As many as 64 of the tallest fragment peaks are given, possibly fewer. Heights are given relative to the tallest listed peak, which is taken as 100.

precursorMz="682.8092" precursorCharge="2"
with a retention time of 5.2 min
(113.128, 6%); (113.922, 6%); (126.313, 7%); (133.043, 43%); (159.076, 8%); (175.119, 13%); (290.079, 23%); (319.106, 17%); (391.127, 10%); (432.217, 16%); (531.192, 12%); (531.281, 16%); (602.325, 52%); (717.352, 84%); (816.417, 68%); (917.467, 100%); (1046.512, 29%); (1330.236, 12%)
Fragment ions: 175.119 (y1), 432.217 (y3), 602.325 (y5), 717.352 (y6), 816.417 (y7), 917.467 (y8), 1046.512 (y9), 159.076 (b2), 319.106 (b3), 290.079 (int C(+57.02)E), 391.127 (int C(+57.02)ET), 133.043 (imm C(cam))
Top candidate: TGC(+57.02)ETVDAVQER
Certainty: 99%
Modifications: carbamidomethylation on C3
Chemical formula: C53H89N17O23S
Calculated mass: 1363.6038 Da
Error: +0.0 ppm
Explained intensity: 89%
Bonds covered: 8 of 11
Order not fixed by the main ion series: T1-G2, A8-V9, Q10-E11

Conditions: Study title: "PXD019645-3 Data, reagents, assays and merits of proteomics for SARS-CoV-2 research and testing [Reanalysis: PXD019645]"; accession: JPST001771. Proteolytic enzyme: trypsin. The instrument in this experiment was Orbitrap Fusion Lumos.